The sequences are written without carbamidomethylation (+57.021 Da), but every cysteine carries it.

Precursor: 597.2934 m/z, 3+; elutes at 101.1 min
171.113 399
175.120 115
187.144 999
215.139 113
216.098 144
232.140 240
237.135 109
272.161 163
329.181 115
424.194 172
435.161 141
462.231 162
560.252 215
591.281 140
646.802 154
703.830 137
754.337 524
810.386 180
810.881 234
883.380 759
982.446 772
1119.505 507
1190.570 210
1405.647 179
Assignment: GITINTAHVEYETEGR, probability 0.99
Mods: none | Precursor error: -3.3 ppm | Matched intensity: 89% | Bonds covered: 10 of 15 | Precursor neutral mass: 1788.858 Da
Matched peaks:
171.113 → b2
175.120 → y1
187.144 → int(IT-CO)
215.139 → int(IT)
216.098 → int(NT)
232.140 → y2
237.135 → int(HV)
272.161 → b3
329.181 → int(TIN)
424.194 → int(NTAH)
462.231 → y4
560.252 → y9^2
754.337 → y6
810.386 → y14^2
810.881 → y14^2 M+1
883.380 → y7
982.446 → y8
1119.505 → y9
1405.647 → y12

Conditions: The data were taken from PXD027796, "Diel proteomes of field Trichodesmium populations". Recorded for this sample: organism: Trichodesmium; material: colonies of mixed morphology; setting: open ocean surface, subtropical Atlantic; extract: SDS protein extract, tryptic digest. Protease: trypsin. What were the spectra measured on? Q Exactive HF.